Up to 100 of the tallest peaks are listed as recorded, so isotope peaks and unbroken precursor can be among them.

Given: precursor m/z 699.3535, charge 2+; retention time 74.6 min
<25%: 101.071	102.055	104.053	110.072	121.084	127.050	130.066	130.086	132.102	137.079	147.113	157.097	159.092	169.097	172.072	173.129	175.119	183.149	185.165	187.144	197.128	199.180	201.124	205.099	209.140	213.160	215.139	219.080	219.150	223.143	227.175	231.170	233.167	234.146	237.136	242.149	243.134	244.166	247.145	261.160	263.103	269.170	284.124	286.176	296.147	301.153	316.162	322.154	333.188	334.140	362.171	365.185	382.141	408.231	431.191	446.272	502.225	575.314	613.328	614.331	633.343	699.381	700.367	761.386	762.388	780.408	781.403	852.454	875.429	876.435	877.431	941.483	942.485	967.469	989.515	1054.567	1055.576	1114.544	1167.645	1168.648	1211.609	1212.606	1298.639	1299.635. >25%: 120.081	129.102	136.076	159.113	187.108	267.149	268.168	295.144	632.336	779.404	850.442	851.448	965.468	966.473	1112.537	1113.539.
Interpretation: VSVFDAFGEIGTR - firm
Modifications: none | Formula: C63H96N16O20 | Monoisotopic mass: 1396.6987 Da | Error: -4.5 ppm | Backbone bonds with an ion: 11 of 12 | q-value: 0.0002 | Organism: Drosophila melanogaster | Precursor neutral mass: 1396.692 Da | Specificity: one end was not made by the enzyme
Fragment annotation:
- immonium F, 120.081
- y9, 965.468
- y8, 850.442
- y10, 1112.537
- y6, 632.336
- y7, 779.404
- b3-18, 268.168
- y10 13C, 1113.539
- b2, 187.108
- a2, 159.113
- y8 13C, 851.448
- y9 13C, 966.473
- y7 13C, 780.408
- y4, 446.272
- y1, 175.119
- b2-18, 169.097
- y6 13C, 633.343
- internal FDA, 334.140
- internal VF-28, 219.150
- internal FD, 263.103
- immonium F 13C, 121.084
- y10 13C2, 1114.544
- y3, 333.188
- y9 13C2, 967.469
- internal VFD, 362.171
- y11, 1211.609
- b3, 286.176
- y11 13C, 1212.606
- y8 13C2, 852.454
- y5, 575.314
- y12, 1298.639
- immonium E, 102.055
- y12 13C, 1299.635
- y7-18, 761.386
- y7-18 13C, 762.388
- y3-17, 316.162
- internal EI-28, 215.139
- b3-18 13C, 269.170
- internal VF, 247.145
- internal EI, 243.134

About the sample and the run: Species sampled: Drosophila melanogaster. Cleavage enzyme: trypsin. Instrument: Q Exactive; fragmentation: HCD.